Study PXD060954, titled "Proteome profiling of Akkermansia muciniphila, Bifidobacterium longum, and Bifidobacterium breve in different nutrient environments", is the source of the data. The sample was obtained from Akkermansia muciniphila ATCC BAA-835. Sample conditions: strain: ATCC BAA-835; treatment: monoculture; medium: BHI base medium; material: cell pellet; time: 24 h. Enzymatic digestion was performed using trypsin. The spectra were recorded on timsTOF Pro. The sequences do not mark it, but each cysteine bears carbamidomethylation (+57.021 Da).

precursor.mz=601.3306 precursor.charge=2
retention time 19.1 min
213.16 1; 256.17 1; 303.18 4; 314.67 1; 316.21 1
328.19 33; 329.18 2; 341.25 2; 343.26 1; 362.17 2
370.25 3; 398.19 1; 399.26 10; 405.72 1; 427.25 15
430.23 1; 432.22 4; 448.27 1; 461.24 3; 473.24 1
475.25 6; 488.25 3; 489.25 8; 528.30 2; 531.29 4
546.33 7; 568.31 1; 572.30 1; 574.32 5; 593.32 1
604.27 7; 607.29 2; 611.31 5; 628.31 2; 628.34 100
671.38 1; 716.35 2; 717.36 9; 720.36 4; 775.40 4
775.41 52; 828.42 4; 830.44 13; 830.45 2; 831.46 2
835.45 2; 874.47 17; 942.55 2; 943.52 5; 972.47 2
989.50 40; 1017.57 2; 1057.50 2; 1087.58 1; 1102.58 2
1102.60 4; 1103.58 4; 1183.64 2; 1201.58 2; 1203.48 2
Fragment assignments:
y5: 628.34
y6: 775.41
y8: 989.50
b3: 328.19
y7: 874.47
b4: 427.25
a4: 399.26
a5: 546.33
int(LDVF): 475.25
b5: 574.32
y5-17: 611.31
y4: 531.29
y3: 432.22
y2: 303.18
y9: 1102.58
int(DVF): 362.17
y8-17: 972.47
b6: 671.38
b2: 213.16
y5^2: 314.67
int(FPVE): 473.24
Candidates, best first:
  VLDVFPVEQR (prob. 0.99)
Molecular formula: C55H88N14O16
Theoretical neutral mass: 1200.6503 Da
Backbone bonds with an ion: 8 of 9
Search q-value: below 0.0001
From protein: Twitching motility protein (Amuc_0165, B2ULW5)
Location: 248-257
Taxon: Akkermansia muciniphila
Stretches of unproven order: Q9-R10